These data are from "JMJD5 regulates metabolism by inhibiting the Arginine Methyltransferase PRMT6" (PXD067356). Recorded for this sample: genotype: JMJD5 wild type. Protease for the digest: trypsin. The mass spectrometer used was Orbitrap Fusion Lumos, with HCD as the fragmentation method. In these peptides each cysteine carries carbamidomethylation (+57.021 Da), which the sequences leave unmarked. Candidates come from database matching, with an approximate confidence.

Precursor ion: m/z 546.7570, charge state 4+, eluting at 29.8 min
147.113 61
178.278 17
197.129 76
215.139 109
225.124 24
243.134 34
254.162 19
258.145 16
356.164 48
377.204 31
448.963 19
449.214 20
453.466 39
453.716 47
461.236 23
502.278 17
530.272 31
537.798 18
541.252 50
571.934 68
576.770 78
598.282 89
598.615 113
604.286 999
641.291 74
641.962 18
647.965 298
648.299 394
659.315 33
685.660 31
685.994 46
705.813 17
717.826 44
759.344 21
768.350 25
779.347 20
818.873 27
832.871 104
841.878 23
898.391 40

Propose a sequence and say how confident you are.
1. ELMPRFEEACGRTTETEK	near certain

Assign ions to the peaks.
147.113 -> y1, 377.204 -> y3, 461.236 -> y8 2+, 541.252 -> y9 2+, 576.770 -> y10 2+, 641.291 -> y11 2+, 705.813 -> y12 2+, 779.347 -> y13 2+, 571.934 -> y14 3+, 604.286 -> y15 3+, 453.466 -> y15 4+, 647.965 -> y16 3+, 685.660 -> y17 3+, 243.134 -> b2, 258.145 -> y2-H2O, 225.124 -> b2-H2O, 356.164 -> b3-H2O, 215.139 -> a2, 254.162 -> int. PR, 530.272 -> int. PRFE, 659.315 -> int. PRFEE, 453.716 -> y15 4+ isotope, 648.299 -> y16 3+ isotope, 685.994 -> y17 3+ isotope